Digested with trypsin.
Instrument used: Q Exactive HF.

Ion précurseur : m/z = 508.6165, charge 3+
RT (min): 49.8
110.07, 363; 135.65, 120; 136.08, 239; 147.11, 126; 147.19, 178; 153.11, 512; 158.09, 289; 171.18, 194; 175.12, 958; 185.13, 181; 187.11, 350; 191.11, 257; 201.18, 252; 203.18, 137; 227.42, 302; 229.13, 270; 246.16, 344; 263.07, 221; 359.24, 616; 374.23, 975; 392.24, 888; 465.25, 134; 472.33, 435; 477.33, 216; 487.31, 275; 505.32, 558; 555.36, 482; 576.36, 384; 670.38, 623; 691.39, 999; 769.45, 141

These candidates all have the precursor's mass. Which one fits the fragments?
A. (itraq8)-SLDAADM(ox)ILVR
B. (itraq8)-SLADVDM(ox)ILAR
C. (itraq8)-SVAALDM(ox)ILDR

Selected: B, (itraq8)-SLADVDM(ox)ILAR.

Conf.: secure
Annotated peaks:
ion	m/z
y1	175.12
y2	246.16
y3	359.24
y4	472.33
b1	392.24
b2	505.32
b3	576.36
b4	691.39
y1-NH3	158.09
y2-NH3	229.13
y5-CH4SO	555.36
y6-CH4SO	670.38
b2-H2O	487.31
a2	477.33
internal-LA	185.13
internal-DM(ox)	263.07